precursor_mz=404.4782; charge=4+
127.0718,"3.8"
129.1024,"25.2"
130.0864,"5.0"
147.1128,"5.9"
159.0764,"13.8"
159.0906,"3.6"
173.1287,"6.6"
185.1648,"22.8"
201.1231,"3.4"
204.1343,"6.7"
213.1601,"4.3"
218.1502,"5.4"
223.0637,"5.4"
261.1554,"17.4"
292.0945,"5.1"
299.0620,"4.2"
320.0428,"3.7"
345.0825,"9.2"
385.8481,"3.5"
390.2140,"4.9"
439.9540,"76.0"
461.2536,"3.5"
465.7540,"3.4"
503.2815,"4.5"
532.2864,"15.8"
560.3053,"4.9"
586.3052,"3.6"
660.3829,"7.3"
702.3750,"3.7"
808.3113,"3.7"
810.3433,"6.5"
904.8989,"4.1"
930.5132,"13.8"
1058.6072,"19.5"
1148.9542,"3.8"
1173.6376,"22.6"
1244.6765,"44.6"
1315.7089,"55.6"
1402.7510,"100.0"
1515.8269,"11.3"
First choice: VLSAADKGNVKAAWGK (confidence 99%)
Molecular formula: C72H119N21O21 | Mass error: -3.2 ppm | Bond coverage: 13 of 15
Peak annotations:
- y1-H2O, 129.1024
- y1-NH3, 130.0864
- y1, 147.1128
- SA internal, 159.0764
- imm. W, 159.0906
- LS-CO internal, 173.1287
- a2, 185.1648
- LS internal, 201.1231
- y2, 204.1343
- b2, 213.1601
- y3, 390.2140
- y4, 461.2536
- y5, 532.2864
- y6, 660.3829
- y9, 930.5132
- y10, 1058.6072
- y11, 1173.6376
- y12, 1244.6765
- y13, 1315.7089
- y14, 1402.7510
- y15, 1515.8269

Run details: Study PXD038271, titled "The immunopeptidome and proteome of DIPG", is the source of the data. Sampled organism(s): Homo sapiens. The samples were not digested with a protease.